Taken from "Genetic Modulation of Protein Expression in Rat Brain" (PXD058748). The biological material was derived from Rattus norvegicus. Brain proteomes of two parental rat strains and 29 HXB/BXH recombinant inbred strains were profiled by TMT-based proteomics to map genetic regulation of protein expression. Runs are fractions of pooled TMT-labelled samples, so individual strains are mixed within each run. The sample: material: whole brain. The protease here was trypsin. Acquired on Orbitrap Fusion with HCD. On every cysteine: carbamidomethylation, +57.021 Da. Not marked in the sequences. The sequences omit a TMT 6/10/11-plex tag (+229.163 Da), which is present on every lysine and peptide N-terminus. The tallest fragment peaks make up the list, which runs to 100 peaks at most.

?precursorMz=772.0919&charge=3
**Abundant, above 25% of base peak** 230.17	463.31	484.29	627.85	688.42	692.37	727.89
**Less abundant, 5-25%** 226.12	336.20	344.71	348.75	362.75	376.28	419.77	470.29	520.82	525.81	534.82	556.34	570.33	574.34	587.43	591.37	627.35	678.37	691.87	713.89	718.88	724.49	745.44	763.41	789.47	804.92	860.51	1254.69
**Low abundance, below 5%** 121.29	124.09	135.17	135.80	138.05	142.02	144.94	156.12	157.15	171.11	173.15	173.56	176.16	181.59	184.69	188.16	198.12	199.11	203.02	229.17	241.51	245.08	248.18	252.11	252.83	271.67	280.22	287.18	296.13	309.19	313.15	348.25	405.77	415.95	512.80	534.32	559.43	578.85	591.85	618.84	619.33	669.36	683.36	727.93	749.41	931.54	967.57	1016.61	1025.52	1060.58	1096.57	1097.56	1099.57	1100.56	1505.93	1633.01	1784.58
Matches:
  KHNETADEAATPQSK | 99%
Mods: only the fixed ones | Bonds covered: 14 of 14 | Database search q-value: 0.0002 | Species: Rattus norvegicus | Order not shown by the fragments: none
Fragment annotation: 171.11 int(TP-28) | 198.12 int(PQ-28) | 199.11 int(TP) | 226.12 int(PQ) | 230.17 tag ion | 245.08 int(DE) | 252.11 int(HN) | 287.18 y3-18(2+) | 313.15 int(PQS) | 336.20 y4-17(2+) | 344.71 y4(2+) | 362.75 b2(2+) | 376.28 y1 | 419.77 b3(2+) | 463.31 y2 | 484.29 b4(2+) | 525.81 b5-18(2+) | 534.82 b5(2+) | 559.43 a1 | 570.33 b6(2+) | 574.34 y3-17 | 587.43 b1 | 591.37 y3 | 618.84 b7-18(2+) | 619.33 b7-17(2+) | 627.85 b7(2+) | 683.36 b8-18(2+) | 688.42 y4 | 692.37 b8(2+) | 718.88 b9-18(2+) | 724.49 b2 | 727.89 b9(2+) | 763.41 b10(2+) | 789.47 y5 | 804.92 b11-18(2+) | 860.51 y6 | 931.54 y7 | 967.57 b4 | 1060.58 y8 | 1254.69 b7